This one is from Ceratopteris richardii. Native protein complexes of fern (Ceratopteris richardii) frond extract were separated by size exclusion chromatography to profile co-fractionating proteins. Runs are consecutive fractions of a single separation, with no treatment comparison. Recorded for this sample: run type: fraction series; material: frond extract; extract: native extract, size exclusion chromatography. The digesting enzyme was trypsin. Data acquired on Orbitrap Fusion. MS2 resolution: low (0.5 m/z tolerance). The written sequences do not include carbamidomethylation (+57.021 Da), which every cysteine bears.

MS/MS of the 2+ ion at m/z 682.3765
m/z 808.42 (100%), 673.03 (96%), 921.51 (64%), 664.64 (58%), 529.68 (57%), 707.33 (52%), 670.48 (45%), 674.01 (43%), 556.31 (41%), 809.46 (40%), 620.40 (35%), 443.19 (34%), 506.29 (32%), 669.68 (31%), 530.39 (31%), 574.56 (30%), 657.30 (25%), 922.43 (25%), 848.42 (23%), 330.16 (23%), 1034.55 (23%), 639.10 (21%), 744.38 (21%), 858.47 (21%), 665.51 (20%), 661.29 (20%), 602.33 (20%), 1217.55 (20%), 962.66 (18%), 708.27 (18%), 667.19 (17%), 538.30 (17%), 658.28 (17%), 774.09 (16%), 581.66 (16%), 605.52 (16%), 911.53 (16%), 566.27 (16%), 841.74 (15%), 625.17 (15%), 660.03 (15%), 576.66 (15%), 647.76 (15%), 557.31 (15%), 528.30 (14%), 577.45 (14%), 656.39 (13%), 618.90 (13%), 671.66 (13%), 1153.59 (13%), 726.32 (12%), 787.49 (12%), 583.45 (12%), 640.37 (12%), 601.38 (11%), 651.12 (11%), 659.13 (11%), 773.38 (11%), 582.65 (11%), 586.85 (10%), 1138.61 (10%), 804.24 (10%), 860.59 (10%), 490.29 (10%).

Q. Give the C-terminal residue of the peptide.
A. K (lysine).

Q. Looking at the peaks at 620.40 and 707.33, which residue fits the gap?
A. The separation is 86.93, consistent with serine (S) at residue mass 87.03.

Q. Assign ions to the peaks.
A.
b3 330.16
b4 443.19
y4 506.29
a5 528.30
b5-H2O 538.30
b5 556.31
b5 M+1 557.31
y10^2 574.56
y5-H2O 602.33
y5 620.40
b6 657.30
parent-H2O^2 673.03
y6 707.33
y6 M+1 708.27
b7-H2O 726.32
b7 744.38
y7 808.42
y7 M+1 809.46
b8 858.47
y8 921.51
y8 M+1 922.43
y9 1034.55
b11 1217.55

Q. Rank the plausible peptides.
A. SELLLTSNPVYK, high, 99%

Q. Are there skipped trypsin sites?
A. Zero missed sites.

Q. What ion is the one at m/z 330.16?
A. The peak at m/z 330.16 is the ion b3, which here means the first 3 residues (SEL), charge 1+.